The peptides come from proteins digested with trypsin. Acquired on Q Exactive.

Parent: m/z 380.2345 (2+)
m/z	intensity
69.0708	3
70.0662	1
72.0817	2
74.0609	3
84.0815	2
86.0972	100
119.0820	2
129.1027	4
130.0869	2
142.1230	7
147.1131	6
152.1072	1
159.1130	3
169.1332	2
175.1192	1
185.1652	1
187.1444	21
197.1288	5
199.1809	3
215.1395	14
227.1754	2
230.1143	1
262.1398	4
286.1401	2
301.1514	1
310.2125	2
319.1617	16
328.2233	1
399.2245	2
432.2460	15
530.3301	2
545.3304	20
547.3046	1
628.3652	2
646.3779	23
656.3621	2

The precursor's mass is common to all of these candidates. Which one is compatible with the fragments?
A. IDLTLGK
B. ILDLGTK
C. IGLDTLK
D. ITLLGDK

(D)
How many b and y ions match? 2 for A, 3 for B, 3 for C and 8 for D.

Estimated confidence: 0.99
Fragment assignments: 74.0609: Imm-T, 84.0815: Imm-K-17, 86.0972: Imm-L/I, 129.1027: y1-18, 130.0869: y1-17, 147.1131: y1, 187.1444: a2, 197.1288: b2-18, 199.1809: int(LL-28), 215.1395: b2, 227.1754: int(LL), 262.1398: y2, 286.1401: int(LGD), 301.1514: y3-18, 310.2125: b3-18, 319.1617: y3, 328.2233: b3, 399.2245: int(LLGD), 432.2460: y4, 545.3304: y5, 628.3652: y6-18, 646.3779: y6